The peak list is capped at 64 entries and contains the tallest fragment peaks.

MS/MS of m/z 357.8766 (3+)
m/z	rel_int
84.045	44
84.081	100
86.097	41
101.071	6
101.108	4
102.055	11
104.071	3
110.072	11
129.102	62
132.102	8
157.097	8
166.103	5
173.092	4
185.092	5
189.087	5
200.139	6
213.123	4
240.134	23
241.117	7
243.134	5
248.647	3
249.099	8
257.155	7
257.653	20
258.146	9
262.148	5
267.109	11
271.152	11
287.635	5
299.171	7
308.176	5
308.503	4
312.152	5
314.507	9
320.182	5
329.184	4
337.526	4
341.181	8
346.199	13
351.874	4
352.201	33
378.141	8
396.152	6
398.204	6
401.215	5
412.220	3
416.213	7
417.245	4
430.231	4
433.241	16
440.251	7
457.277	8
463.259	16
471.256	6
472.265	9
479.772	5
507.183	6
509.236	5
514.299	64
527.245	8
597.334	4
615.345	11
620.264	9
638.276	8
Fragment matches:
132.10,y1 +L
417.25,y3 +RE
514.30,y4 +P
257.65,y4^2+
615.35,y5 +T
308.18,y5^2+
472.27,y8^2+ +EAK
258.15,b2 +KE
329.18,b3 +A
457.28,b4 +K
243.13,y2-H2O
248.65,y4-H2O^2+
597.33,y5-H2O
299.17,y5-H2O^2+
463.26,y8-H2O^2+
240.13,b2-H2O
241.12,b2-NH3
312.15,b3-NH3
440.25,b4-NH3
271.15,b5-NH3^2+
101.11,a1
351.87,parent-H2O^3+
352.20,parent-NH3^3+
200.14,int(AK)
430.23,int(EAKT)
84.05,immonium E-H2O
84.08,immonium K-NH3
86.10,immonium L/I
102.06,immonium E
Peptide call: KEAKTPREL (confident, 99%)
Molecular formula: C46H82N14O15
Calculated mass: 1070.6084 Da
Precursor mass error: -0.4 ppm
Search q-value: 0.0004
Source protein: Microtubule-associated protein 1S (MAP1S, Q66K74)
Residues whose order the peaks leave open: R7-E8

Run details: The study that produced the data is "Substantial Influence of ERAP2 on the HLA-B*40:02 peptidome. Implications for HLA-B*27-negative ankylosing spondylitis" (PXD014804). Sample: Homo sapiens. Sample details: strain: HMy2.C1R transfected with HLA-B*40:02; material: B lymphoblastoid cells; extract: HLA class I-bound peptides (W6/32 immunoaffinity, acid elution). The analysis was done without digesting the sample with a protease. Peptides were fragmented with HCD and the spectra were recorded on Q Exactive.